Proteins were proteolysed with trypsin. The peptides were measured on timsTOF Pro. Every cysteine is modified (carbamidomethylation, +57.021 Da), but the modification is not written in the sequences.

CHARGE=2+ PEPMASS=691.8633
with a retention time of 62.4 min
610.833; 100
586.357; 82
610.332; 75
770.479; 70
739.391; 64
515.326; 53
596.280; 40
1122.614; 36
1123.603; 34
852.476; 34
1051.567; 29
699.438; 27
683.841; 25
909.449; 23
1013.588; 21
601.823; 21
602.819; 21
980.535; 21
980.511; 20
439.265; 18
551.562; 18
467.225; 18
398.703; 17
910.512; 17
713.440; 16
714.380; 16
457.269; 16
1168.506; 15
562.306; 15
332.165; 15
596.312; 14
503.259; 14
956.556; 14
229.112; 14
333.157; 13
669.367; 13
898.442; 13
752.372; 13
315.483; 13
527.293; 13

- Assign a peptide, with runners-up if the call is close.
  YPAAQLQHLWR
How sure: secure, 99%

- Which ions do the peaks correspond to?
  b9-NH3++ = 503.26 | y10-NH3++ = 601.82 | y10++ = 610.33 | y10++ iso1 = 610.83 | y5 = 739.39 | y6 = 852.48 | b8 = 909.45 | y7 = 980.54 | y8 = 1051.57 | y9 = 1122.61

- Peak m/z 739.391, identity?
  You are looking at y5 at m/z 739.391, which corresponds to the last 5 residues (QHLWR), charge 1+.